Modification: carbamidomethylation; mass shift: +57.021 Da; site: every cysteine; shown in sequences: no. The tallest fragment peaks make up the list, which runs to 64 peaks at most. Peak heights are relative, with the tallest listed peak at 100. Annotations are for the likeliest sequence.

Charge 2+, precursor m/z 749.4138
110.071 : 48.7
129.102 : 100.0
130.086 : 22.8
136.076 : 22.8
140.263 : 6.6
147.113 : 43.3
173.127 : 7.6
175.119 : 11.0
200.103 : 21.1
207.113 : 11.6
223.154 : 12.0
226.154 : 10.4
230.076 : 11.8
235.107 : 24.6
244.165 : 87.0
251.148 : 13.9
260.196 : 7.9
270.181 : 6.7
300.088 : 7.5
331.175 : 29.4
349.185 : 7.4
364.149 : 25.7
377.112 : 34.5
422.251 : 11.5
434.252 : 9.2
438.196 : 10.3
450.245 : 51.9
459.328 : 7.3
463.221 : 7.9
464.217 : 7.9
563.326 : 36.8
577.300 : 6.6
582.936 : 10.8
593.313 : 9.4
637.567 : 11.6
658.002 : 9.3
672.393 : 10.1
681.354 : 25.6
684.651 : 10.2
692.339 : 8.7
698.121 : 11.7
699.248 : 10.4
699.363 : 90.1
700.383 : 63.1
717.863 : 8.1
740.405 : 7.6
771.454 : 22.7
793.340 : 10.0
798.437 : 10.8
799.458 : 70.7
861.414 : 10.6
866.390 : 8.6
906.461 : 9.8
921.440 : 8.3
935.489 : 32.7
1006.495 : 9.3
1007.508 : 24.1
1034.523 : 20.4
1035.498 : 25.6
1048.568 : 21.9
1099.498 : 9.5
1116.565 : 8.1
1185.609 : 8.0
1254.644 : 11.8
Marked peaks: 110.07 Imm-H, 129.10 y1-H2O+, 130.09 y1-NH3+, 147.11 y1+, 200.10 b2+, 223.15 internal LH-CO, 226.15 y2-H2O+, 244.17 y2+, 251.15 internal LH, 422.25 a4+, 450.25 b4+, 563.33 b5+, 577.30 b11++, 593.31 y11++, 672.39 a6+, 681.35 y7-H2O+, 699.36 y7+, 700.38 b6+, 740.41 prec-H2O++, 771.45 a7+, 798.44 y8+, 799.46 b7+, 935.49 y9+, 1048.57 y10+, 1185.61 y11+, 1254.64 b12+
Candidates, best first:
1. AQLHLHVPEGATPK (confident, 99%)
Modifications: none | Theoretical neutral mass: 1496.8100 Da | Intensity explained: 64% | Backbone bonds with an ion: 9 of 13 | Stretches of unproven order: A1-Q2, P8-A11

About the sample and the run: Organism(s): Mytilus edulis. Digestive gland mitochondria; Pro-Q Diamond phosphoprotein enrichment; short SDS-PAGE, in-gel reduction, alkylation, trypsin digestion, StageTip cleanup; nano-LC reversed phase ESI-MS/MS on Q Exactive Plus, label-free. Experimental condition: material: digestive gland mitochondria; extract: phosphoprotein enrichment; treatment: hypoxia-reoxygenation (10 min anoxia, 15 min reoxygenation). Enzymatic digestion was performed using trypsin.